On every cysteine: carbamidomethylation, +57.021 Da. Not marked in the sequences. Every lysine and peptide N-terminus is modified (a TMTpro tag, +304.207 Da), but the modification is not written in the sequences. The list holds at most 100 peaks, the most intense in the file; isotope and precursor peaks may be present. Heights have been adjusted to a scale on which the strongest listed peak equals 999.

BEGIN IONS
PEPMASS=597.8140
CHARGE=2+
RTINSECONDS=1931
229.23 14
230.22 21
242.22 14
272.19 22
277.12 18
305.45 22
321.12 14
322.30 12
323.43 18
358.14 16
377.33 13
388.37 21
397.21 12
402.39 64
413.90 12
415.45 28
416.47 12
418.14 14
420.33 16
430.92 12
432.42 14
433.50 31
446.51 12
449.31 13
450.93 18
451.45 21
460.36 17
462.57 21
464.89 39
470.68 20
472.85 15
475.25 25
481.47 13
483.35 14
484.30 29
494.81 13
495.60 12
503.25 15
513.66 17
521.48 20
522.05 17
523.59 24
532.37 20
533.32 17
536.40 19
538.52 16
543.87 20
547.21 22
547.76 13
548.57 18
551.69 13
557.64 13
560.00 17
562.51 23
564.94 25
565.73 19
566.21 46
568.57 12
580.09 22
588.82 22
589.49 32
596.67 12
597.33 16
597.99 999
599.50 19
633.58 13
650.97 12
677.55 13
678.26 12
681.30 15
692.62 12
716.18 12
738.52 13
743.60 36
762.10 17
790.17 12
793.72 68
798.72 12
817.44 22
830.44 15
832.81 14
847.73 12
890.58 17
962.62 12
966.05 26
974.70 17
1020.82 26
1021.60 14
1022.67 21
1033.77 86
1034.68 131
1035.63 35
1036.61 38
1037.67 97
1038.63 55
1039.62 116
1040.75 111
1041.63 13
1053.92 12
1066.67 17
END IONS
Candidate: QNMDINR
ID confidence: very likely
Other contenders: nothing close
Calculated monoisotopic mass: 1193.6147 Da | Error: -1.1 ppm | Intensity explained: 6% | Backbone bonds with an ion: 3 of 6 | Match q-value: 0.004 | Taxon: Mus musculus
Peak assignments: 402.39 y3; 433.50 b1; 793.72 b4; 1020.82 b6

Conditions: The sample comes from Mus musculus. Cryopulverized cerebellum lysed by sonication, DTT/CAA, SP3 cleanup and on-bead Trypsin/LysC digestion; TMTpro labeling and high pH reverse phase fractionation; EASY-nLC 1200, 50 cm EASY-Spray column, Orbitrap Eclipse with MS2, SPS-MS3 or RTS-MS3 acquisition. Sample details: material: cerebellum; tmt mix: wild type and Fmr1 knockout. Digestion was done with trypsin. Fragmentation by HCD; spectra measured on Orbitrap Eclipse. Fragment m/z values are accurate only to about 0.5.